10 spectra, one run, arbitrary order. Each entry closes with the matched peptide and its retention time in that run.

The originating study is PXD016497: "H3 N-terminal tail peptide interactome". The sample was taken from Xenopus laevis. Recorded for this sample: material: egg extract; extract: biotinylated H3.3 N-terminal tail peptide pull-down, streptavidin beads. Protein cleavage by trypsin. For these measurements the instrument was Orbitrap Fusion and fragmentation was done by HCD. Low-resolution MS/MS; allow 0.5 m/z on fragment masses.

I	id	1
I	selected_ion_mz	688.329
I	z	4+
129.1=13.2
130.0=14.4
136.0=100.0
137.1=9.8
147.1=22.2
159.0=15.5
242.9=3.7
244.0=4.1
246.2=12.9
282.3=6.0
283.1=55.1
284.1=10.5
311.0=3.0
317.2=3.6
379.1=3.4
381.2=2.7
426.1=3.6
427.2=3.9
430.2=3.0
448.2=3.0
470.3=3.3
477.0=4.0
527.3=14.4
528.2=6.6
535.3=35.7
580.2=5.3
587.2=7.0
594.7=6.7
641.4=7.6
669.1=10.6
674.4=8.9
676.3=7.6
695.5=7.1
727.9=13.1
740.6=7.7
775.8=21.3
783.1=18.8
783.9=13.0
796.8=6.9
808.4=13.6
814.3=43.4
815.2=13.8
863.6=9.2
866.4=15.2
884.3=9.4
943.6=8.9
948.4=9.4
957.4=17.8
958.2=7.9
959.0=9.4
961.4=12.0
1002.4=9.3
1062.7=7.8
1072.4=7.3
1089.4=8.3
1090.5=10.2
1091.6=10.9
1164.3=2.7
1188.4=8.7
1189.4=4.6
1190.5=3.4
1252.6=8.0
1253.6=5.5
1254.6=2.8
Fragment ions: {"y1+": 147.1, "y2+": 246.2, "y3+": 317.2, "y3++": 159.0, "y4+": 430.2, "y5+": 527.3, "y6+": 674.4, "y9+": 961.4, "y10+": 1089.4, "y11+": 1252.6, "y12++": 695.5, "y19++": 1062.7, "y20+++": 727.9, "y22+++": 775.8, "y23+++": 814.3, "b2+": 311.0, "b3+": 426.1, "y1-H2O+": 129.1, "y1-NH3+": 130.0, "y9-H2O+": 943.6, "y10-NH3+": 1072.4, "a2+": 283.1, "a9+": 884.3, "imm Y": 136.0, "y5+ isotope": 528.2, "y11+ isotope": 1253.6}
Best match: YFDGSGGNNHALQHYQETGFPLAVK
Chance of being right: 99%
Lower-ranked matches: none in contention
RT: 59.8 min

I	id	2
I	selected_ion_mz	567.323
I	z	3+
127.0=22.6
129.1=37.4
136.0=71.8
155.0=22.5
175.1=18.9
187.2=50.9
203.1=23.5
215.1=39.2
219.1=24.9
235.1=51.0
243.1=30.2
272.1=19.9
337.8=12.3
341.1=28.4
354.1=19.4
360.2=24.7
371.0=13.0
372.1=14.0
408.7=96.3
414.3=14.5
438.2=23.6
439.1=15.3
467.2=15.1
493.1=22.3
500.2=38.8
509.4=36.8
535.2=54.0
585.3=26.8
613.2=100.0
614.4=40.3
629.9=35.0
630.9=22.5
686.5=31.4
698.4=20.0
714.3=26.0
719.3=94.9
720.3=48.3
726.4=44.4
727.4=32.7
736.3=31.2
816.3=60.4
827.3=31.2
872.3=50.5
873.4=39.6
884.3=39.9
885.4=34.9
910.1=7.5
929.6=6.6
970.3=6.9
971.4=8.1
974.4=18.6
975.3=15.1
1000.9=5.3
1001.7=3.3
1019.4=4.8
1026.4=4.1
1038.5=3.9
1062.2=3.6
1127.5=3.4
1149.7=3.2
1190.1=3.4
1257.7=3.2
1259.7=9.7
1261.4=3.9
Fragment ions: {"y4+": 493.1, "y6+": 719.3, "y6++": 360.2, "y7+": 816.3, "y7++": 408.7, "y9+": 974.4, "b2++": 136.0, "b4+": 500.2, "b5+": 613.2, "b6+": 726.4, "b7+": 827.3, "b7++": 414.3, "b8+": 884.3, "y1-H2O+": 129.1, "a5+": 585.3, "a6+": 698.4, "b5+ isotope": 614.4, "y6+ isotope": 720.3}
Best match: LRMVIITGPPEAQFK
Chance of being right: 99%
Lower-ranked matches: none in contention
RT: 68.0 min

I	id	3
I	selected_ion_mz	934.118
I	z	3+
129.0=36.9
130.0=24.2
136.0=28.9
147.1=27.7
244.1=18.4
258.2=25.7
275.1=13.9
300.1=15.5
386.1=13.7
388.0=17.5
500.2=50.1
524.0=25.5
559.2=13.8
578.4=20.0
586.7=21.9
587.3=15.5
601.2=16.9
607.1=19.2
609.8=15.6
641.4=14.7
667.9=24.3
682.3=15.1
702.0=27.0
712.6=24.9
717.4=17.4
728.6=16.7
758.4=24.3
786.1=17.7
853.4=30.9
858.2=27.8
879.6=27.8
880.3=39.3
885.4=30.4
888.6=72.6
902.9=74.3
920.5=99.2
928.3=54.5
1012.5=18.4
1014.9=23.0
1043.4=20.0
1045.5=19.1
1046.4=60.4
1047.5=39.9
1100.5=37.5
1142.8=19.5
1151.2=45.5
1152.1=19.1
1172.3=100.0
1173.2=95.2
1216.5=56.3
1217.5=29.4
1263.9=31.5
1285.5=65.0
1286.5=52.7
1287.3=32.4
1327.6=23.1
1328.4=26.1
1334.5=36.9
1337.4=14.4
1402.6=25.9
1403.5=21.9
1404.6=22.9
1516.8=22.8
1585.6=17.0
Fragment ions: {"y1+": 147.1, "y2+": 275.1, "y4+": 500.2, "y5+": 601.2, "y9+": 1046.4, "y11+": 1216.5, "y13+": 1402.6, "y13++": 702.0, "y14++": 758.4, "y16++": 879.6, "b2+": 258.2, "b5+": 607.1, "b8+": 880.3, "b9+": 1043.4, "b10+": 1172.3, "b11+": 1285.5, "b20++": 1100.5, "b21++": 1151.2, "b23++": 1263.9, "b24+++": 885.4, "y3-NH3+": 386.1, "a1+ or y1-H2O+": 129.0, "b10++ or y16+++": 586.7, "y19-NH3++ or y19-H2O++": 1045.5, "b24++ or y12-H2O+": 1327.6, "parent-H2O+++": 928.3, "imm Y": 136.0, "y9+ isotope": 1047.5, "y11+ isotope": 1217.5, "b11+ isotope": 1286.5, "y13+ isotope": 1403.5}
Best match: RTGYESGEYEILGEGIGMKETPQQK
Chance of being right: 99%
Lower-ranked matches: none in contention
RT: 54.9 min

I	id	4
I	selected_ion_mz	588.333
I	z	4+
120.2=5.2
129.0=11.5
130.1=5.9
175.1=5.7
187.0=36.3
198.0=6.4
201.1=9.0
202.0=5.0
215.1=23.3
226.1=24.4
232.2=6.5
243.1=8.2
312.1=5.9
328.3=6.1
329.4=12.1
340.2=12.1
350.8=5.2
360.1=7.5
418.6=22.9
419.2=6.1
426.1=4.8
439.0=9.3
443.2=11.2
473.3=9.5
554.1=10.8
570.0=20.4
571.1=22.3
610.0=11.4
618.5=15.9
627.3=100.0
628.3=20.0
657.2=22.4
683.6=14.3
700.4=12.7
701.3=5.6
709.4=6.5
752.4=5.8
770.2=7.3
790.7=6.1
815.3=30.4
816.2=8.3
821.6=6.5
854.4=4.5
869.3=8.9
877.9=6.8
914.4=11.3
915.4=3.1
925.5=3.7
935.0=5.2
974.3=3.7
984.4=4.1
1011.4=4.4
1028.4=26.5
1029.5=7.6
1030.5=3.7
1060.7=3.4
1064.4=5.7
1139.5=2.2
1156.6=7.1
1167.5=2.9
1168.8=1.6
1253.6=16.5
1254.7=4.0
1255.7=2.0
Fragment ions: {"y1+": 175.1, "y2+": 232.2, "y3+": 360.1, "y4+": 473.3, "y6+": 700.4, "y6++": 350.8, "y7+": 815.3, "y8+": 914.4, "y9+": 1028.4, "y10+": 1156.6, "y11+": 1253.6, "y11++": 627.3, "y11+++": 418.6, "y14++": 790.7, "b2+": 215.1, "b3+": 328.3, "b6+": 657.2, "b7+": 770.2, "b8+": 869.3, "b9+": 984.4, "y9-NH3+": 1011.4, "y10-NH3+": 1139.5, "y11-H2O++": 618.5, "b7-H2O+": 752.4, "a2+": 187.0, "y6+ isotope": 701.3, "y7+ isotope": 816.2, "y8+ isotope": 915.4, "y9+ isotope": 1029.5, "y11+ isotope": 1254.7}
Best match: TILSNQIVDIPQNVDINLKGR
Chance of being right: 99%
Lower-ranked matches: none in contention
RT: 86.4 min

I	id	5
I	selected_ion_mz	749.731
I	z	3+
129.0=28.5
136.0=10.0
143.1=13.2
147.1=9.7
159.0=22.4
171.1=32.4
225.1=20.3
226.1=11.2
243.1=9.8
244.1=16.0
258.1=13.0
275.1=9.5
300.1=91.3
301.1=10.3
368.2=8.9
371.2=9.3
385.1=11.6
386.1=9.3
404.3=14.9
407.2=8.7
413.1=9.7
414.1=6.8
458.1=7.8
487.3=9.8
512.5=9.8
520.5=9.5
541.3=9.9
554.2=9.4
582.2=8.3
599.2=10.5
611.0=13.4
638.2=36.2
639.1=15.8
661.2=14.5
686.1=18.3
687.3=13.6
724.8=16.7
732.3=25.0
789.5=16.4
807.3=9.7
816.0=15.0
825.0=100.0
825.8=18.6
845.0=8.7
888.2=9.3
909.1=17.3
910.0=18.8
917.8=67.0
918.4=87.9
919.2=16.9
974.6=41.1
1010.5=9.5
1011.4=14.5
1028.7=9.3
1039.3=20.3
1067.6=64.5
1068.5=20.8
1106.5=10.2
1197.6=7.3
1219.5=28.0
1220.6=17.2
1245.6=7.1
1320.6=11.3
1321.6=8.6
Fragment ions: {"y1+": 147.1, "y2+": 275.1, "y3+": 404.3, "y4+": 541.3, "y5+": 638.2, "y10+": 1219.5, "y11+": 1320.6, "y11++": 661.2, "y12++": 724.8, "y13++": 789.5, "y14++": 825.0, "y15++": 918.4, "y16++": 974.6, "y17++": 1039.3, "y18++": 1067.6, "b2+": 171.1, "b3+": 300.1, "b4+": 413.1, "b5+": 599.2, "y1-H2O+": 129.0, "y2-NH3+": 258.1, "y14-H2O++": 816.0, "b10-H2O++": 554.2, "b15-H2O++": 845.0, "a2+": 143.1, "imm W": 159.0, "y5+ isotope": 639.1, "y10+ isotope": 1220.6, "y11+ isotope": 1321.6}
Best match: LGELWAEQTPKDKLPHEQK
Chance of being right: 99%
Lower-ranked matches: none in contention
RT: 35.9 min

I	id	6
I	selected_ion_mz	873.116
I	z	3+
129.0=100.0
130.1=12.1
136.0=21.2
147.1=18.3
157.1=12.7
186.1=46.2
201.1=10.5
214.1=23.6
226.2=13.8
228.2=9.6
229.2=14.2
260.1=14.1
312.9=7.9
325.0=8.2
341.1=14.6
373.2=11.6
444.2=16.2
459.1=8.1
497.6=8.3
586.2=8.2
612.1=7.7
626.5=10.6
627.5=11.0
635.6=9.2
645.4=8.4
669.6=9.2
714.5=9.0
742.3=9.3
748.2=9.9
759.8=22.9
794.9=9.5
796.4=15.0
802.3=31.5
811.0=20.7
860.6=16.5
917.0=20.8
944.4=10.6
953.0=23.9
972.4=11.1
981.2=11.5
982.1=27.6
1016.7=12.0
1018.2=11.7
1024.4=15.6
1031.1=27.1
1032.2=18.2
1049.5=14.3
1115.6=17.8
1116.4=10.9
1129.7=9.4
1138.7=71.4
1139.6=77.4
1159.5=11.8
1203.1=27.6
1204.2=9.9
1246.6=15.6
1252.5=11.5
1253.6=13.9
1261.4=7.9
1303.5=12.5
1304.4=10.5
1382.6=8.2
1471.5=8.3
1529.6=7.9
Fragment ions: {"y1+": 147.1, "y2+": 260.1, "y3+": 373.2, "y4+": 444.2, "y11+": 1115.6, "y18++": 1024.4, "y20++": 1138.7, "y21++": 1203.1, "y21+++": 802.3, "b2+": 214.1, "b6+": 669.6, "b16++": 917.0, "b18++": 1031.1, "y1-H2O+": 129.0, "y20-H2O++": 1129.7, "b17-H2O++": 972.4, "a2+": 186.1, "y22++ or y12+": 1252.5, "imm Y": 136.0}
Best match: NVKPMVQEYFEHGDTGEVIALLK
Chance of being right: 99%
Lower-ranked matches: none in contention
RT: 84.2 min

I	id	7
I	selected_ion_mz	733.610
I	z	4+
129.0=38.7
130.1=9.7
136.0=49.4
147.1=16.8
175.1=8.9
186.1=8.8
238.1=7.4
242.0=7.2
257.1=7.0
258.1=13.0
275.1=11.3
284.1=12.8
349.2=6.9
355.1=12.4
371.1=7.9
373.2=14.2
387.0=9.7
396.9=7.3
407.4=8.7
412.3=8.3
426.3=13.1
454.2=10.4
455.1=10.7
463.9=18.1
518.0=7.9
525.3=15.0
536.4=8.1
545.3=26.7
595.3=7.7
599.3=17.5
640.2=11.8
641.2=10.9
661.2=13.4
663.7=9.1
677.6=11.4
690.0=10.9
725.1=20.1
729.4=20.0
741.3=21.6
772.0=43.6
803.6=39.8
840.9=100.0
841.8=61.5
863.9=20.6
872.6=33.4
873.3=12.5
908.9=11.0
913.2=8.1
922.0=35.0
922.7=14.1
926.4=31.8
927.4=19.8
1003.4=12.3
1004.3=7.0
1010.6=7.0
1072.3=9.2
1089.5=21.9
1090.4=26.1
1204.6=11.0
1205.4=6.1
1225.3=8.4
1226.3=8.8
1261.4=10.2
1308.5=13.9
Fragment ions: {"y1+": 147.1, "y2+": 275.1, "y3+": 412.3, "y4+": 525.3, "y5+": 640.2, "y6+": 741.3, "y6++": 371.1, "y8+": 926.4, "y9+": 1089.5, "y9++": 545.3, "y10++": 595.3, "y14++": 772.0, "y23+++": 803.6, "b2+": 175.1, "b6+": 661.2, "b11+": 1090.4, "b13+": 1261.4, "b18++": 872.6, "b19++": 922.0, "b25+++": 840.9, "y1-H2O+": 129.0, "y2-H2O+": 257.1, "y2-NH3+": 258.1, "b11-H2O+": 1072.3, "y8++ or b14+++": 463.9, "b10+ or b20++": 1003.4, "imm Y": 136.0, "y8+ isotope": 927.4}
Best match: SSSYVHGGLDSNGKPADAVYGQTDIHKK
Chance of being right: 99%
Lower-ranked matches: none in contention
RT: 22.4 min

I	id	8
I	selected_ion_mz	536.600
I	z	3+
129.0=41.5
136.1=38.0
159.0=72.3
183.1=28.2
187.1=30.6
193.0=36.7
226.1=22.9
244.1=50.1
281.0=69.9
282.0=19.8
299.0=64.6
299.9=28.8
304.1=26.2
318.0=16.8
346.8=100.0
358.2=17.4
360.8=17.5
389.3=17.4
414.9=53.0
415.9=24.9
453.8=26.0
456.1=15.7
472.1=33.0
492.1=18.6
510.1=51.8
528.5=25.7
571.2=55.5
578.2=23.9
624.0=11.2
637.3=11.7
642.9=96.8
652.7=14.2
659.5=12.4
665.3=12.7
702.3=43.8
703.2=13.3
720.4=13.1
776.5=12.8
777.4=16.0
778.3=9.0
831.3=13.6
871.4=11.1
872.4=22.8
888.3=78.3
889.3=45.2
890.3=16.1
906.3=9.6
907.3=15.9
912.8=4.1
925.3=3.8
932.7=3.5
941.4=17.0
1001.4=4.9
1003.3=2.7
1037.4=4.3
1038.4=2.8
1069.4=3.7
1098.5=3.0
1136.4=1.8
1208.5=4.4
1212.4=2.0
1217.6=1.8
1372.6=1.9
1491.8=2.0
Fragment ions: {"y2+": 244.1, "y3+": 358.2, "y4+": 472.1, "y5+": 571.2, "y6+": 702.3, "y7+": 831.3, "y8+": 888.3, "y9+": 1001.4, "y10+": 1098.5, "b4+": 510.1, "b5++": 304.1, "b6+": 720.4, "b6++": 360.8, "b7+": 777.4, "b7++": 389.3, "b8+": 906.3, "b8++": 453.8, "b9+": 1037.4, "b9+++": 346.8, "b10+": 1136.4, "y1-H2O+": 129.0, "y2-H2O+": 226.1, "b4-H2O+": 492.1, "b7+ isotope": 778.3, "y8+ isotope": 889.3, "b9+ isotope": 1038.4}
Best match: KEHDPIGEMVNNPK
Chance of being right: 99%
Lower-ranked matches: none in contention
RT: 19.1 min

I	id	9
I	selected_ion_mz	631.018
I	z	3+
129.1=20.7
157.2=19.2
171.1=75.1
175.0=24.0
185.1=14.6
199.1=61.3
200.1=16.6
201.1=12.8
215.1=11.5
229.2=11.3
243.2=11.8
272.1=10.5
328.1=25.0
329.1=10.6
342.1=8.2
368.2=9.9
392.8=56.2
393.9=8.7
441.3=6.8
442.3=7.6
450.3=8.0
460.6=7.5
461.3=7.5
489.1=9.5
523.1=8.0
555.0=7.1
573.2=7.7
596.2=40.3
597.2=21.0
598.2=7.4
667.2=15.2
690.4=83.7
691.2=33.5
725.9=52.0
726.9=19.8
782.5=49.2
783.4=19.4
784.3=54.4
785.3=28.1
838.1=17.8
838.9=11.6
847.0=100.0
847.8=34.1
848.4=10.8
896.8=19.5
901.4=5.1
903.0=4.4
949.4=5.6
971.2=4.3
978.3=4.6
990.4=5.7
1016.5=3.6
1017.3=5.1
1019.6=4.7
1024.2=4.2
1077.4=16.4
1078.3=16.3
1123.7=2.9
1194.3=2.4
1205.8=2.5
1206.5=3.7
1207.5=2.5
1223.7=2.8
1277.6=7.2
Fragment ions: {"y1+": 175.0, "y6+": 784.3, "y6++": 392.8, "y7++": 450.3, "y12++": 690.4, "y12+++": 460.6, "y13++": 725.9, "y14++": 782.5, "y15++": 847.0, "y16++": 896.8, "b2+": 199.1, "b3+": 328.1, "b4+": 441.3, "b13++": 667.2, "y2-H2O+": 272.1, "y15-H2O++": 838.1, "a2+": 171.1, "y6+ isotope": 785.3}
Best match: VVEIAPAAQLDPQLRDR
Chance of being right: 99%
Lower-ranked matches: none in contention
RT: 63.6 min

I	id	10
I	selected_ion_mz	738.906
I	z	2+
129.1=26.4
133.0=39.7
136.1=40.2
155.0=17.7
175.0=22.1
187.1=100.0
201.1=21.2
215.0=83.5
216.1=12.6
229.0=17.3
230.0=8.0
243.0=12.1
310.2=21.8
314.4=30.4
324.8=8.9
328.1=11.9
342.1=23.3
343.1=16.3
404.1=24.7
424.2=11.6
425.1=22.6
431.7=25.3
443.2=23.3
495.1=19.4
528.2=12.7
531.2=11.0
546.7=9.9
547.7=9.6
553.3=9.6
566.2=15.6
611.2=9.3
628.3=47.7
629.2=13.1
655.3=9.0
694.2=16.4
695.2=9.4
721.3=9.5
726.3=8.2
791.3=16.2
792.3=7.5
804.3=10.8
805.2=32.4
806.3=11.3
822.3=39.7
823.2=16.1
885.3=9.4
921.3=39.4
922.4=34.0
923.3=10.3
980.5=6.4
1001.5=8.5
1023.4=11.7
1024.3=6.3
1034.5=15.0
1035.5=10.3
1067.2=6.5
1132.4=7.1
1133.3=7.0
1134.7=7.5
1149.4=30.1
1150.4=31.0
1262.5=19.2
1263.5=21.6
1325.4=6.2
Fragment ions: {"y3+": 424.2, "y4+": 495.1, "y5+": 566.2, "y6+": 694.2, "y7+": 822.3, "y8+": 921.3, "y9+": 1034.5, "y10+": 1149.4, "y11+": 1262.5, "b2+": 215.0, "b3+": 328.1, "b4+": 443.2, "b6+": 655.3, "y7-H2O+": 804.3, "y7-NH3+": 805.2, "y10-NH3+": 1132.4, "b4-H2O+": 425.1, "a2+": 187.1, "a5+": 528.2, "b3-H2O+ or y2+": 310.2, "imm Y": 136.1, "y6+ isotope": 695.2, "y7-NH3+ isotope": 806.3, "y7+ isotope": 823.2}
Best match: TLLDLVQQAANYK
Chance of being right: 99%
Lower-ranked matches: none in contention
RT: 100.5 min